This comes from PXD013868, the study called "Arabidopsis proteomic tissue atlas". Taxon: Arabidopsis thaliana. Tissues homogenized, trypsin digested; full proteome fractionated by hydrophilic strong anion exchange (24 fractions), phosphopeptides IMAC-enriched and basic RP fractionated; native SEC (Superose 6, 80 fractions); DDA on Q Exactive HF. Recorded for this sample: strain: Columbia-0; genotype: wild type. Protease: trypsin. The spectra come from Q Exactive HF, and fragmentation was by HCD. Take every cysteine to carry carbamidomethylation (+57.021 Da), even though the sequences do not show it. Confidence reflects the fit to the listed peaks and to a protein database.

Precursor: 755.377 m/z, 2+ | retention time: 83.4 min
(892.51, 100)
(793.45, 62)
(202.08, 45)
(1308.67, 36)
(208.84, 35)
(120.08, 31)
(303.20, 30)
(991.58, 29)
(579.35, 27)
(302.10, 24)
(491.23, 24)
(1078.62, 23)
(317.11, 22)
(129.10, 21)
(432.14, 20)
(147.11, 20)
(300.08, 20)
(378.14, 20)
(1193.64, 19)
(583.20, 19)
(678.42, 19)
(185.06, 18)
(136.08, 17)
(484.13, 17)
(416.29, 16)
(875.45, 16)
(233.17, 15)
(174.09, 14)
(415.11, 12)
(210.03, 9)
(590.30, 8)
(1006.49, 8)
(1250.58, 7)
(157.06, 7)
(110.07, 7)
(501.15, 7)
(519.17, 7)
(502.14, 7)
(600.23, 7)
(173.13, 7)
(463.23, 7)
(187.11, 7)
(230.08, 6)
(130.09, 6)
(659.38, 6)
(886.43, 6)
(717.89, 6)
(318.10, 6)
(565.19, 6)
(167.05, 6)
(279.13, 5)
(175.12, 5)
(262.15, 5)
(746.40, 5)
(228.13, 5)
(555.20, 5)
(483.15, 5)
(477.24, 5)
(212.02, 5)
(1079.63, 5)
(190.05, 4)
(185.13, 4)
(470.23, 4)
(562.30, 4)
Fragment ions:
y1: 147.11
y3: 303.20
y4: 416.29
y5: 579.35
y6: 678.42
y7: 793.45
y8: 892.51
y9: 991.58
y10: 1078.62
y11: 1193.64
y12: 1308.67
b2: 202.08
b3: 317.11
b4: 432.14
b5: 519.17
y1-H2O: 129.10
y1-NH3: 130.09
b2-NH3: 185.06
b3-NH3: 300.08
b4-NH3: 415.11
b5-H2O: 501.15
b5-NH3: 502.14
a2: 174.09
internal SV: 187.11
internal ND: 230.08
internal DDS: 318.10
internal VDVY: 477.24
immonium Y: 136.08
Putative IDs:
#1 SNDDSVVDVYLGVK, 0.99
Formula: C65H104N16O25; Bond coverage: 11 of 13; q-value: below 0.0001; Precursor neutral mass: 1508.739 Da; Stretches of unproven order: S1-N2, G12-V13